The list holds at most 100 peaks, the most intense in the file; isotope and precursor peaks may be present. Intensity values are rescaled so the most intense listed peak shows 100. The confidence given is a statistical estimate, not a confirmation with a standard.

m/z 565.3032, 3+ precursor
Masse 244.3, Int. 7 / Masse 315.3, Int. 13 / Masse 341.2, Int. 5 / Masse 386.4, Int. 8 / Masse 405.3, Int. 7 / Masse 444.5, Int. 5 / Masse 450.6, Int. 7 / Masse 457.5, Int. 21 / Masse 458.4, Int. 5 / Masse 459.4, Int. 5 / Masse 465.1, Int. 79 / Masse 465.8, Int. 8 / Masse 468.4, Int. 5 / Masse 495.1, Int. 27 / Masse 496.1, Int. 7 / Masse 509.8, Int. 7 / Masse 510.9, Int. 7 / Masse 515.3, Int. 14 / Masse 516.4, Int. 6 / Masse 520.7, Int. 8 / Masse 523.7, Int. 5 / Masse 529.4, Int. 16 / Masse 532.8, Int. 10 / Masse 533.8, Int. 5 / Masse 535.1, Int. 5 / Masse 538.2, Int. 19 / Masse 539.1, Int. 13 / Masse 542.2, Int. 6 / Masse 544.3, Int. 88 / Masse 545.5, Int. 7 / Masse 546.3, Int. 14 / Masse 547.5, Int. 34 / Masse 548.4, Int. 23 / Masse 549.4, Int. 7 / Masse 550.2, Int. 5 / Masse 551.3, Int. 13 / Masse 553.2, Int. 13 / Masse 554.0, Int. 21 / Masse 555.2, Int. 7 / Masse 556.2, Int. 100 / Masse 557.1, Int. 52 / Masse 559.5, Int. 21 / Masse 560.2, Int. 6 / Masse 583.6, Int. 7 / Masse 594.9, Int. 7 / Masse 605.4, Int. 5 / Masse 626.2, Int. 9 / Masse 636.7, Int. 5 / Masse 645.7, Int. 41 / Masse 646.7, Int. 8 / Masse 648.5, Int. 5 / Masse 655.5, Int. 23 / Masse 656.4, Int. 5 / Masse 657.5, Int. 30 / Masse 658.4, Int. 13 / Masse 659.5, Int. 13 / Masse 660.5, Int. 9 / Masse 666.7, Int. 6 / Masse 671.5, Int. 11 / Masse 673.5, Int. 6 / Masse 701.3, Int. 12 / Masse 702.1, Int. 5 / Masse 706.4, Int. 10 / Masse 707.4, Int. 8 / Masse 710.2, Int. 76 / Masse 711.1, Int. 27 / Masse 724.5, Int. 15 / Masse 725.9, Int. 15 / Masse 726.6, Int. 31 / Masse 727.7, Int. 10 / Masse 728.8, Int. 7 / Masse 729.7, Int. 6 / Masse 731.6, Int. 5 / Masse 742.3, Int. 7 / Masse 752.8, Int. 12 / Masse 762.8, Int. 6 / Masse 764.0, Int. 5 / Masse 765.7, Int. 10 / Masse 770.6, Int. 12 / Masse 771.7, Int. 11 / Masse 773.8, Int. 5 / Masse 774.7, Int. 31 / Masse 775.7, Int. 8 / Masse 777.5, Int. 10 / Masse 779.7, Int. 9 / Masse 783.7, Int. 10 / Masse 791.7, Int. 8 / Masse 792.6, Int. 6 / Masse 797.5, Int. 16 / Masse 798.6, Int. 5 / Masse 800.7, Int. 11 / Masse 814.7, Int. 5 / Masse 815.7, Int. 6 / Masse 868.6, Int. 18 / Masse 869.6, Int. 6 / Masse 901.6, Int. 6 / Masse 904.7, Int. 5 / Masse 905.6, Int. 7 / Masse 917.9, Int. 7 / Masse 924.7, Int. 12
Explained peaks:
m/z 657.5: y6
m/z 770.6: y7 +L
m/z 495.1: y9^2+ +AF
m/z 594.9: y11^2+ +AE
m/z 645.7: y12^2+ +T
m/z 710.2: y13^2+ +E
m/z 405.3: b3 +M(ox)KE
m/z 706.4: b6 +TAE
m/z 626.2: b11^2+
m/z 774.7: b14^2+ +PVT
m/z 658.4: y6 isotope
Peptide: M(ox)KETAEAFLGRPVTK, probability 99%
Calculated mass: 1692.8869 Da; Mass error: +0.5 ppm; Matched intensity: 18%; Observed mass: 1692.888 Da; Order taken from the database: M1-K2, A5-E6, A7-F8, G10-R11, P12-T14

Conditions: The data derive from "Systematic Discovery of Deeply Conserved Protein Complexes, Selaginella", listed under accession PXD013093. organism=Selaginella moellendorffii. Recorded for this sample: run type: fraction series; material: green tissue; extract: native protein extract, size exclusion chromatography; fraction: SEC fraction 12. Proteins were proteolysed with trypsin. The measurements were made on Orbitrap Fusion Lumos. Fragment m/z values are accurate only to about 0.5.